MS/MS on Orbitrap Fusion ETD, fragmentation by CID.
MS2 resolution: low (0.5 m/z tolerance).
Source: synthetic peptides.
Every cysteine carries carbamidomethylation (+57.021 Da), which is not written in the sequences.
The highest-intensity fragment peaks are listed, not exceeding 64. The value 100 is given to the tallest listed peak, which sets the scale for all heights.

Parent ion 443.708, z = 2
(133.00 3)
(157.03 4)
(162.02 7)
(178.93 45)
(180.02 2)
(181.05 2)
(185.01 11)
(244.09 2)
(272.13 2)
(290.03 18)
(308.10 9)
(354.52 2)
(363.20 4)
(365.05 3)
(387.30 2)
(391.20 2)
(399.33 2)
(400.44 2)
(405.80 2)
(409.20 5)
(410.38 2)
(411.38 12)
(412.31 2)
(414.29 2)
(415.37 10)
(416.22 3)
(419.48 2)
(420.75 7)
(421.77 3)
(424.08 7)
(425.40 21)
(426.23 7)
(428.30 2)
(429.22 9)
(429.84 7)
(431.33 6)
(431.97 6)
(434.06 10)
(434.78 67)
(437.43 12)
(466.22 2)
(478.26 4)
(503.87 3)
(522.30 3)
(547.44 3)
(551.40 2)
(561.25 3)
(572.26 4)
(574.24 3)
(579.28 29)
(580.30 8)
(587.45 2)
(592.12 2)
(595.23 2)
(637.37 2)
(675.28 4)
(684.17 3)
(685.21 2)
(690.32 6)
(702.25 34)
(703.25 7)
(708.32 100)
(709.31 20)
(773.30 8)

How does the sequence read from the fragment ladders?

The neutral mass calculated from the precursor m/z 443.708 and charge 2+ is 885.401 Da.

Take water plus a proton (19.018) as the start and read the y series from the C-terminus:
y1 178.93: +159.91 = C(+57.02)
y2 308.10: +129.17 = E
y? 702.25: +394.15 = unidentified residues
y? 773.30: +71.05 = A
From the final y ion to the whole peptide (MH+): 113.11 = L/I

b series, N-terminal end first, starting from the mass of a proton (1.007):
b2 185.01: +184.00 = a gap that could be A + L/I, or P + S
b3 272.13: +87.12 = S
b4 409.20: +137.07 = H
b5 466.22: +57.02 = G
b6 579.28: +113.06 = L/I
b7 708.32: +129.04 = E
(MH+ - H2O) less the final b ion: 160.08 = C(+57.02)

The matching peptide is LASHGLEC; 885.401 Da is its calculated mass. These steps cannot tell L from I.

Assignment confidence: high
Interpreted peaks: 708.32 is b7; 434.78 is parent-H2O(2+); 178.93 is y1; 702.25 is y6; 579.28 is b6; 709.31 is b7 13C; 290.03 is y2-H2O; 185.01 is b2; 308.10 is y2; 580.30 is b6 13C; 773.30 is y7; 703.25 is y6 13C; 690.32 is b7-H2O; 409.20 is b4; 157.03 is a2; 684.17 is y6-H2O; 561.25 is b6-H2O; 391.20 is b4-H2O; 244.09 is a3; 272.13 is b3; 466.22 is b5